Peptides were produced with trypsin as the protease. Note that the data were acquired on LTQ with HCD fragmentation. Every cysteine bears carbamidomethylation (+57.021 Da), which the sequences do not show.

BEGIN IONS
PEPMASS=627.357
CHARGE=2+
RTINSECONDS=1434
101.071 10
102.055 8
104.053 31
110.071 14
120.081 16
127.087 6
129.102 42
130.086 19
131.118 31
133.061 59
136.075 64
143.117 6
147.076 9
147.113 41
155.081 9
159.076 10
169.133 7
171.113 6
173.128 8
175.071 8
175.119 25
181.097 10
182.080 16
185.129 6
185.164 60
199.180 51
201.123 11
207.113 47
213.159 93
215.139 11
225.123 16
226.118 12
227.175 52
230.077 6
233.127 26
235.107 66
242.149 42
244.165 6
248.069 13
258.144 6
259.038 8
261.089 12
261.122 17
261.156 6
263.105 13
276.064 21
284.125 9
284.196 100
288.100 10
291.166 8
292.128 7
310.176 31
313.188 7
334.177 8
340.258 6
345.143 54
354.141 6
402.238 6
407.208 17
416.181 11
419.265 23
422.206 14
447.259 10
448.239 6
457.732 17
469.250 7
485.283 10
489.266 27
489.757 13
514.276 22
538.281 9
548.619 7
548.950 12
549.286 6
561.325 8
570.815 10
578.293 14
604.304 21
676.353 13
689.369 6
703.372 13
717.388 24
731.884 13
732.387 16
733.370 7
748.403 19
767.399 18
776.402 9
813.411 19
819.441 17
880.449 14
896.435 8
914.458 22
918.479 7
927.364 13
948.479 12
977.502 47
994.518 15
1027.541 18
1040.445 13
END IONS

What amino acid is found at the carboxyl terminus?
Lysine, i.e. K.

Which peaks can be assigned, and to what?
b2 (227.175) | a2 (199.180) | y1-H2O (129.102) | y1 (147.113) | y9++ (514.276) | y8 (914.458) | y7 (813.411) | y1-NH3 (130.086) | y9 (1027.541) | y8++ (457.732) | y7++ (407.208) | H immonium (110.071) | y6 (676.353) | y10++ (570.815) | E immonium (102.055) | y5 (561.325) | b3 (340.258) | y4 (448.239) | y2-H2O (258.144)

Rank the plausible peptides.
LLLTHDIATEK [99%]

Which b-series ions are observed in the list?
b2 and b3.

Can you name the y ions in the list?
y1, y4, y5, y6, y7, y8, y9 and y10.